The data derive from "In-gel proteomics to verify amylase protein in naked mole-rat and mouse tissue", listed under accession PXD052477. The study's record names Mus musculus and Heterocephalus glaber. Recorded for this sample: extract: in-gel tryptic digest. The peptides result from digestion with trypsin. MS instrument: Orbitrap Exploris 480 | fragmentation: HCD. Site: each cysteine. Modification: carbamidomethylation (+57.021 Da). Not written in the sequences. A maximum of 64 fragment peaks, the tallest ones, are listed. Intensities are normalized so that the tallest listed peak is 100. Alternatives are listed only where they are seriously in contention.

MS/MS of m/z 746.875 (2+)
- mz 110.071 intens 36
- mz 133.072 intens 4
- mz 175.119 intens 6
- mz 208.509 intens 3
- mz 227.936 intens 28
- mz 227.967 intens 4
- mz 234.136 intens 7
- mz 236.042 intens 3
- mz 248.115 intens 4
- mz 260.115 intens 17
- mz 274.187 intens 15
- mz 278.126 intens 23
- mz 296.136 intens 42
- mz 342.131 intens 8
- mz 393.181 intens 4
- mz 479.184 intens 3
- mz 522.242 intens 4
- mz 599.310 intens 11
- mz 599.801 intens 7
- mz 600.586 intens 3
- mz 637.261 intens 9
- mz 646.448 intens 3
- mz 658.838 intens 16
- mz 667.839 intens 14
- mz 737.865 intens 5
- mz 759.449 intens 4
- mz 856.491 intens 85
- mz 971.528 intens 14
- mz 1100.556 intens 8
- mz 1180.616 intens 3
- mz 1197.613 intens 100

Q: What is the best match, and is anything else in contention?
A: ASHPEDPASVVEVR
Match confidence: 0.99
Runners-up: n/a

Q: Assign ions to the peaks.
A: y11 = 1197.613, y8 = 856.491, b3 = 296.136, imm(H) = 110.071, b3-H2O = 278.126, y12-H2O²⁺ = 658.838, y2 = 274.187, y9 = 971.528, y12²⁺ = 667.839, y11²⁺ = 599.310, b6 = 637.261, int PED = 342.131, y10 = 1100.556, y1 = 175.119, precursor-H2O²⁺ = 737.865

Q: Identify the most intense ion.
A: mz=1197.613; ion=y11; description=the last 11 residues (PEDPASVVEVR), charge 1+

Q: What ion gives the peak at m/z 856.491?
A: m/z: 856.491 | Ion: y8 | Description: the last 8 residues (PASVVEVR), charge 1+

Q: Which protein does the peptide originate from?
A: Dipeptidyl peptidase 2 (GW7_13133, G5BEJ5, Heterocephalus glaber), residues 457 to 470 (shared; other genes: 1).

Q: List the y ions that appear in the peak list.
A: y1, y2, y8, y9, y10, y11 and y12.